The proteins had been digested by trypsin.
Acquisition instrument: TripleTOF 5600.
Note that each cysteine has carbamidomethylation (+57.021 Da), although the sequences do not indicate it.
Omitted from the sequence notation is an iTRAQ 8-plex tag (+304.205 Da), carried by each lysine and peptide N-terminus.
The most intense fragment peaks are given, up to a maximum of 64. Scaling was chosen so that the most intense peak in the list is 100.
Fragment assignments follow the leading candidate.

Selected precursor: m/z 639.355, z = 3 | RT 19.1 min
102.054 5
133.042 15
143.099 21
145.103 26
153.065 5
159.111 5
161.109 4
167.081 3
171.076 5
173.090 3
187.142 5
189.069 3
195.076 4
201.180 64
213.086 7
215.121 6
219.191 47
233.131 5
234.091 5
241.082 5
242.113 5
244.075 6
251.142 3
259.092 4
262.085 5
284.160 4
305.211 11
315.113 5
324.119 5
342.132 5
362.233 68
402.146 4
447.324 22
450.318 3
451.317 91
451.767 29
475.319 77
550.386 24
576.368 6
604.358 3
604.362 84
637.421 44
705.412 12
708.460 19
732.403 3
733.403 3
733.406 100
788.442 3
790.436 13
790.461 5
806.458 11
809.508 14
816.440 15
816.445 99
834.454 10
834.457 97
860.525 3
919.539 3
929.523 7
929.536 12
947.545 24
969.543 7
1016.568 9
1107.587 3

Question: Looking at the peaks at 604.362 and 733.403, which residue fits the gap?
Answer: Measured gap 129.041 versus residue mass 129.043: a match to glutamate (E).

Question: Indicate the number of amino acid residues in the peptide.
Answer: 12 amino acid residues.

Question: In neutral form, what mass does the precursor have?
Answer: By the relation M = (m/z − 1.00728) × 3, M is 1915.043 Da.

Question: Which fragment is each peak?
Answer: Imm-E (102.054); Imm-C(cam) (133.042); int. CT-CO (234.091); int. EE-H2O (241.082); int. CT-H2O (244.075); int. EE (259.092); int. CT (262.085); intact tag (305.211); b1+ (362.233); a2+ (447.324); y1+ (451.317); b2+ (475.319); y2+ (550.386); a3+ (576.368); b3+ (604.362); y3+ (637.421); a4+ (705.412); y4+ (708.460); b4+ (733.403); a5+ (806.458); y5+ (809.508); b5-H2O+ (816.440); b5+ (834.454); a6+ (919.539); b6-H2O+ (929.523); b6+ (947.545); y6+ (969.543); b7+ (1107.587)

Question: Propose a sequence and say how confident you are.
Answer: GIEETICTASVK
Confidence in the match: confident, 99%

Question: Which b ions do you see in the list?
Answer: b1, b2, b3, b4, b5, b6 and b7.